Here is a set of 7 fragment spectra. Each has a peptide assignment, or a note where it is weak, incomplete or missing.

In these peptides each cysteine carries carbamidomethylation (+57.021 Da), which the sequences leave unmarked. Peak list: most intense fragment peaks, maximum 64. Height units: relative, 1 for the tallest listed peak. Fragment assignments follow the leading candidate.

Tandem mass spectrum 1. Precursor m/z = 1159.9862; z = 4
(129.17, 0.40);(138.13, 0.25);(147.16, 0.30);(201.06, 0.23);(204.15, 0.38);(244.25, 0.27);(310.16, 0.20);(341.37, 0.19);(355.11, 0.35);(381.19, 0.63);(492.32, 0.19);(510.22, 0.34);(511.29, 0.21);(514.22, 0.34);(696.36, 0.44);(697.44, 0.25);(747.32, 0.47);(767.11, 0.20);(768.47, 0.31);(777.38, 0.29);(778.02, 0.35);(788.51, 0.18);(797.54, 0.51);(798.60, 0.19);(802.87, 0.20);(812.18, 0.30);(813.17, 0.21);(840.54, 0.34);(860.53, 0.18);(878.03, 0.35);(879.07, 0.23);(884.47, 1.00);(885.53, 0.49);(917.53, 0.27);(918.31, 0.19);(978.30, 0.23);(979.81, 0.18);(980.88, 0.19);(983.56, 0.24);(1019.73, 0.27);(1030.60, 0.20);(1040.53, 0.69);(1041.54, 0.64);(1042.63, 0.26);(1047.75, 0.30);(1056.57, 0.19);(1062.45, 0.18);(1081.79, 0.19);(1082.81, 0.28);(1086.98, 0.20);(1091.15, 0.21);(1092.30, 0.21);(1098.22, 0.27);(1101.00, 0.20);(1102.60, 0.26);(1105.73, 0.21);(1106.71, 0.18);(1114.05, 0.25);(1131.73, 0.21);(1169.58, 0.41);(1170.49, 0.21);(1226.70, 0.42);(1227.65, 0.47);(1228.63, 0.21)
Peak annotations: 147.16 (y1 +K), 381.19 (y3 +SF), 510.22 (y4 +E), 696.36 (y5 +W), 797.54 (y6 +T), 884.47 (y7 +S), 983.56 (y8 +V), 1040.53 (y9 +G), 1169.58 (y10 +E), 1226.70 (y11 +G), 777.38 (y14(2+) +PTE), 244.25 (b2 +DK), 747.32 (b7), 917.53 (b9 +GI), 1030.60 (b10 +L), 878.03 (b17(2+)), 1047.75 (b21(2+)), 1091.15 (b22(2+) +S), 129.17 (y1-18), 840.54 (y16-98(2+)), 514.22 (b5-17), 1227.65 (b13-18), 492.32 (y4-18 or y8(2+)), 697.44 (y5 iso1), 798.60 (y6 iso1), 885.53 (y7 iso1), 1170.49 (y10 iso1)
Sequence: DKETGTDGILAGSQEHDPGQGSSS[Phospho]PEQAGS[Phospho]PTEGEGVSTWESFK
Confidence: tentative, 45%
Alternatives: DKETGTDGILAGSQEHDPGQGS[Phospho]SSPEQAGS[Phospho]PTEGEGVSTWESFK [doubtful, 10%]; DKETGTDGILAGSQEHDPGQGSS[Phospho]SPEQAGS[Phospho]PTEGEGVSTWESFK [doubtful, 10%]; DKETGTDGILAGSQEHDPGQGS[Phospho]SS[Phospho]PEQAGSPTEGEGVSTWESFK [doubtful, 10%]
Too few site-determining ions to place the modification firmly.

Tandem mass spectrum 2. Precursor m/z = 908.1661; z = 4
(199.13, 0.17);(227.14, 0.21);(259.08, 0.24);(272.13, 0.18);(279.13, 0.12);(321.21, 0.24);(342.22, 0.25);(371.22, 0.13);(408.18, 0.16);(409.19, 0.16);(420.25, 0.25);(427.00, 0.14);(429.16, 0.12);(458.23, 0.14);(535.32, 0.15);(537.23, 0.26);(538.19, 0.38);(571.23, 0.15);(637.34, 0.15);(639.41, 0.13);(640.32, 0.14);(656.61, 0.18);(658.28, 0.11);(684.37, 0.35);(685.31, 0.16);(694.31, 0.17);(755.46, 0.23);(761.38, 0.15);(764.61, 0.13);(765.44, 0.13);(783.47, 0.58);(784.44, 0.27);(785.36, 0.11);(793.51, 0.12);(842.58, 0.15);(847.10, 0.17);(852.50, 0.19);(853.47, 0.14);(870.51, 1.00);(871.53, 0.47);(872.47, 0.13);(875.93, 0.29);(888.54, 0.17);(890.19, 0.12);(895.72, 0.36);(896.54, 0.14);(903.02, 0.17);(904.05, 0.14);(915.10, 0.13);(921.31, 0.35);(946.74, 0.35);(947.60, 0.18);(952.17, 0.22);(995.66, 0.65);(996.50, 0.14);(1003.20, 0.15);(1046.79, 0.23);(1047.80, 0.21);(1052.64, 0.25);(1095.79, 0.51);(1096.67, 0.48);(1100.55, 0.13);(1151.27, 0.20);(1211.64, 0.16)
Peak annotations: 321.21 (y3 +SSK), 420.25 (y4 +V), 535.32 (y5 +D), 639.41 (y12(2+)), 895.72 (y16(2+)), 952.17 (y17(2+) +L), 995.66 (y18(2+) +S), 1095.79 (y20(2+) +SL), 272.13 (b2 +DR), 458.23 (b3 +W), 684.37 (b5 +PE), 783.47 (b6 +V), 870.51 (b7 +S), 1211.64 (b10 +PED), 764.61 (b13(2+) +TQS), 921.31 (b16(2+) +LSL), 903.02 (y17-98(2+)), 946.74 (y18-98(2+)), 1003.20 (y19-98(2+)), 1046.79 (y20-98(2+)), 852.50 (b7-18), 755.46 (a6 or b13-18(2+)), 685.31 (b5 iso1), 784.44 (b6 iso1), 871.53 (b7 iso1)
Sequence: DRWPEVSPEDTQSLSLSEES[Phospho]PSKETSLDVSSK
Confidence: leaning, 70%
Alternatives: DRWPEVSPEDTQSLSLSEESPSKETS[Phospho]LDVSSK [doubtful, 10%]; DRWPEVSPEDTQSLSLS[Phospho]EESPSKETSLDVSSK [doubtful, 10%]
Too few site-determining ions to place the modification firmly.

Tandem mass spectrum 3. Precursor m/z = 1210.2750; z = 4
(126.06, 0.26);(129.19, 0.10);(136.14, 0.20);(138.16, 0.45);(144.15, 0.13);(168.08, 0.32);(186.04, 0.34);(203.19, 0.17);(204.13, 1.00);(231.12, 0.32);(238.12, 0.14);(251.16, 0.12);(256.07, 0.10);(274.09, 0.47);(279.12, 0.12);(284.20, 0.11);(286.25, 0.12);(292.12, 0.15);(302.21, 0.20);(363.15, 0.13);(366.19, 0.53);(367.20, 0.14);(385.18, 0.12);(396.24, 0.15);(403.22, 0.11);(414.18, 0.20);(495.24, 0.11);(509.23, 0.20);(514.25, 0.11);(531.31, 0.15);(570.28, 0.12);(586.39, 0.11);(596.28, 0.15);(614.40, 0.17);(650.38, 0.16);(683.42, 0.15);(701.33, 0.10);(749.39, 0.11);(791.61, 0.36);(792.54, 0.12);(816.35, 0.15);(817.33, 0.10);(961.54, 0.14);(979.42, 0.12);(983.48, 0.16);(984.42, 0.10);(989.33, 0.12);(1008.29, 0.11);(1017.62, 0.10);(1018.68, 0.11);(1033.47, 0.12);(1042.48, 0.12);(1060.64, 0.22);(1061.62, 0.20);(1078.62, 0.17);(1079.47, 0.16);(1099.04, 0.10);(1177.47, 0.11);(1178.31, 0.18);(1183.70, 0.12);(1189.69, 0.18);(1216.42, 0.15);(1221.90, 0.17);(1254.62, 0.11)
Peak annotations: no assignments
Sequence: unassigned

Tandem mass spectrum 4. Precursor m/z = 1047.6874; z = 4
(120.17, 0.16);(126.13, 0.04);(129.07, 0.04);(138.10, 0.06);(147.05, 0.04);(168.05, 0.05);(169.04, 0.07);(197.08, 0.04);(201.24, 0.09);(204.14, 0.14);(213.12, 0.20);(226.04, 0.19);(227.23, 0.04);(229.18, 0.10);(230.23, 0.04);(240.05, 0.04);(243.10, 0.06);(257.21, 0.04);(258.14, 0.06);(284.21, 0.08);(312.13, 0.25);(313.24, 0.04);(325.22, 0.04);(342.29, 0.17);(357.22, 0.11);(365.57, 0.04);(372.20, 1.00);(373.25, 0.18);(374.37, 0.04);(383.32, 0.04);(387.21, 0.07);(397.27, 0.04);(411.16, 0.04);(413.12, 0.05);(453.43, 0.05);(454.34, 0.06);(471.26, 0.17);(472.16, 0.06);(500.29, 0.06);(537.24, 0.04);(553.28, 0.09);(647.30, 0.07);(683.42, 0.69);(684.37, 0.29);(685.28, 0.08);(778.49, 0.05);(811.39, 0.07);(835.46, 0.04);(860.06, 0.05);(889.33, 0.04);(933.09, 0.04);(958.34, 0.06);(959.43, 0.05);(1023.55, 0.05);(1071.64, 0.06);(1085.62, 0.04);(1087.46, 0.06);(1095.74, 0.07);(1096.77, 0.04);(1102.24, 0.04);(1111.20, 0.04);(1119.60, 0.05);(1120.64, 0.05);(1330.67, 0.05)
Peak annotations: no assignments
Sequence: no reliable match

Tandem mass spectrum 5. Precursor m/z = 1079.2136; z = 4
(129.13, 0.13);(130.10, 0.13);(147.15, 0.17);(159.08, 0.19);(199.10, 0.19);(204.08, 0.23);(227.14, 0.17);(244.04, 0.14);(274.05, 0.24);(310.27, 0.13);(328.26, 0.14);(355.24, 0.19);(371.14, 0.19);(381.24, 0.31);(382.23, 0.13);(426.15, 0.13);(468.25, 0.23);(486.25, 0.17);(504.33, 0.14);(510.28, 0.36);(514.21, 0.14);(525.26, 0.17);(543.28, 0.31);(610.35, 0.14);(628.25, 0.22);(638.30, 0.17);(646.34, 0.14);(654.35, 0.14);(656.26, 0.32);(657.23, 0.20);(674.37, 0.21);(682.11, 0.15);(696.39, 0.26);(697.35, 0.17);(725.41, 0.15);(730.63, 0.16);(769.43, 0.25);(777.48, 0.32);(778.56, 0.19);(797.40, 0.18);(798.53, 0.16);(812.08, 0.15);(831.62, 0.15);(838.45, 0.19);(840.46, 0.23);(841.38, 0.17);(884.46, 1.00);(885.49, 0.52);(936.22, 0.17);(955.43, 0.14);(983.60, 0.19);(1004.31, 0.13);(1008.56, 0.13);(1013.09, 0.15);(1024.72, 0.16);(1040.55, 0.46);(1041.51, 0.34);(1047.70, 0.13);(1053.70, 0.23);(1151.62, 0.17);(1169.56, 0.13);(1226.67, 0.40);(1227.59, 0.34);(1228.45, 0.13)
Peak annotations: no assignments
Sequence: unknown

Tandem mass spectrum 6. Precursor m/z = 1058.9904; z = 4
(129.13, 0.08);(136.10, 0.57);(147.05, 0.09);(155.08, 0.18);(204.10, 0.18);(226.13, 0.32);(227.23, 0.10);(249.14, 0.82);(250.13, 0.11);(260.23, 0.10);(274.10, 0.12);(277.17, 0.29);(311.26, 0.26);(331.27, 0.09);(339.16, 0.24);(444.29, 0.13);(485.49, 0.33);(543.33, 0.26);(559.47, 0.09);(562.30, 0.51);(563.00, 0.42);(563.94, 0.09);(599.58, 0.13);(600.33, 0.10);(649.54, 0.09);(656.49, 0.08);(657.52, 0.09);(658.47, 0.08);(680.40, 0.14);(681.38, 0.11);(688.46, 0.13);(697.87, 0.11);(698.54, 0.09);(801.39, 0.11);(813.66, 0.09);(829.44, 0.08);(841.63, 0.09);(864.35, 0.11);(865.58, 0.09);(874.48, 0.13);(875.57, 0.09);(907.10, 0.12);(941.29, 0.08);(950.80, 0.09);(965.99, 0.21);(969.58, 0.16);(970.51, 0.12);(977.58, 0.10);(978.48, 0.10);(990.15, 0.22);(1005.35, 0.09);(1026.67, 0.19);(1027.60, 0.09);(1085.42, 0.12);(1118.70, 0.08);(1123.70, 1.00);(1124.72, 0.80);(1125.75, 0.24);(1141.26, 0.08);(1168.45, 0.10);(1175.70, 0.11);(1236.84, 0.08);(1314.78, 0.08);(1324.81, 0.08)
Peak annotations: no assignments
Sequence: unknown

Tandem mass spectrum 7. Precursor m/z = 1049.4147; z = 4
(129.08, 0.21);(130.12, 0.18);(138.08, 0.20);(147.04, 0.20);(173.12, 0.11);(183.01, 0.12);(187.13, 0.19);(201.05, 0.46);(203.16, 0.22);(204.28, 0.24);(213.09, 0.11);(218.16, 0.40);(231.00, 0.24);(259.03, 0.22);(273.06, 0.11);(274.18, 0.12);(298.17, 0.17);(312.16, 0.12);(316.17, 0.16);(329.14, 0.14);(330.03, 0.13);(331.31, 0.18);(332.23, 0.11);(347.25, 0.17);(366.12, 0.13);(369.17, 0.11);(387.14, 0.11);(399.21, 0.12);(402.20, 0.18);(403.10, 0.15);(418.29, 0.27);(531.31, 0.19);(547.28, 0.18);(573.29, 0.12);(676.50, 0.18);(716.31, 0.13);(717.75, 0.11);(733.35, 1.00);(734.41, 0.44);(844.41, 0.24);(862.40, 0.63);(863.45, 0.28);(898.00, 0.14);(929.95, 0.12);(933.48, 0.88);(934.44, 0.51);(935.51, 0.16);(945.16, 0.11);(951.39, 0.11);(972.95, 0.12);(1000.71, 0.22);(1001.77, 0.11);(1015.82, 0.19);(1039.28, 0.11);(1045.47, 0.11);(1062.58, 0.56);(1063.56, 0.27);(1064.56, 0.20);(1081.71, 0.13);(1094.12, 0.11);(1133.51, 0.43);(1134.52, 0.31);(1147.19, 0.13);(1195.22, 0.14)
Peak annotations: no assignments
Sequence: unknown

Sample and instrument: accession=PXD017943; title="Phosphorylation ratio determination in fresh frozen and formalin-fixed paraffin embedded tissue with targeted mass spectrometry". This one is from Homo sapiens. Which instrument? Orbitrap Fusion Lumos. Fragment tolerance: 0.5 m/z.